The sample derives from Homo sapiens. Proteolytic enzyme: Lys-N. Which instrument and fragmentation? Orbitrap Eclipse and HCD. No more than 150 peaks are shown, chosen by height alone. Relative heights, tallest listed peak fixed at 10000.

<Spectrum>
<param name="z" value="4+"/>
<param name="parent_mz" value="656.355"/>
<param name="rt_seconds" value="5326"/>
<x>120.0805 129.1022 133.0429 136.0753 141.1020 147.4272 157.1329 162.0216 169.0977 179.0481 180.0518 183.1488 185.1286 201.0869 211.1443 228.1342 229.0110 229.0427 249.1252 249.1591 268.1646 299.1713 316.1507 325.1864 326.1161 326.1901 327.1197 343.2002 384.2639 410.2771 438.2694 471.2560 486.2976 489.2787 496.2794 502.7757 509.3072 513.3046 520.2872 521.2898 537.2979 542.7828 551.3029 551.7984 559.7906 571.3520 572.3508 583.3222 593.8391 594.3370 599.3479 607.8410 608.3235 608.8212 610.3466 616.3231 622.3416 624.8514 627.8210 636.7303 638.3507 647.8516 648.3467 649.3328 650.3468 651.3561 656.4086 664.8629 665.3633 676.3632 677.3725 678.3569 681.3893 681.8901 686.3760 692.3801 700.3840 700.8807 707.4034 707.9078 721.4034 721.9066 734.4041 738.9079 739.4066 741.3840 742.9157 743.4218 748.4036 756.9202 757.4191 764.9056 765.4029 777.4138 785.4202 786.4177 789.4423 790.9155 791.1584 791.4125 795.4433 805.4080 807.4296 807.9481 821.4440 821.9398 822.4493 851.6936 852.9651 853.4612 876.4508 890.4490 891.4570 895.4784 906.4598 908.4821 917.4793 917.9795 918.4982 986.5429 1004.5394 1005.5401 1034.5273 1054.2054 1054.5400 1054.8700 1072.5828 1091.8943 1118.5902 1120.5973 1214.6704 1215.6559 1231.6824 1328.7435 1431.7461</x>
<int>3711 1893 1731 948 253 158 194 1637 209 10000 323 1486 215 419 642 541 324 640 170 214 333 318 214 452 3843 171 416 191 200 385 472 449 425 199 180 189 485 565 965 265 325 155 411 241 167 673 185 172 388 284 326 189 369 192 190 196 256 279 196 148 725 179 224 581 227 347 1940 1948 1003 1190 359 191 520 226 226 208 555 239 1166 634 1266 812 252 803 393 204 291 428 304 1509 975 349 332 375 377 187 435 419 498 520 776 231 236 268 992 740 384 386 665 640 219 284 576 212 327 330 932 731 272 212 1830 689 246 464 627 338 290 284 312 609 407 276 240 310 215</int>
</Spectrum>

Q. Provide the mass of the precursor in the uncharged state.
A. A neutral mass of 2621.391 Da follows from (m/z − 1.00728) × 4.

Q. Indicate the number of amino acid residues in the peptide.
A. Number of residues: 22.

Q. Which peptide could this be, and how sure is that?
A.
* KAALEYLEDIDLKTLEKEPRTF (high, 99%)

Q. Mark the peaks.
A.
120.0805	imm F
136.0753	imm Y
249.1252	y2-18
384.2639	b4
496.2794	b5-17
513.3046	b5
520.2872	y4
521.2898	y4 iso1
624.8514	y10^2
649.3328	y5
676.3632	b6
677.3725	b6 iso1
681.3893	y11^2
681.8901	y11^2 iso1
738.9079	y12^2
739.4066	y12^2 iso1
742.9157	b13-18^2
743.4218	b13-18^2 iso1
777.4138	y6
789.4423	b7
795.4433	y13^2
852.9651	y14^2
853.4612	y14^2 iso1
906.4598	y7
908.4821	y15-18^2
917.4793	y15^2
917.9795	y15^2 iso1
918.4982	b8
1120.5973	y9
1231.6824	y10-17

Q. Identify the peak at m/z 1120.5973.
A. Ion y9 is the peak at m/z 1120.5973: the last 9 residues (TLEKEPRTF), charge 1+.

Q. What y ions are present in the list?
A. y4, y5, y6, y7, y9, y10, y11, y12, y13, y14 and y15.

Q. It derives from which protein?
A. Peroxiredoxin-like 2A (PRXL2A, Q9BRX8), residues 43 to 64.

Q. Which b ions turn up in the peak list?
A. b4, b5, b6, b7 and b8.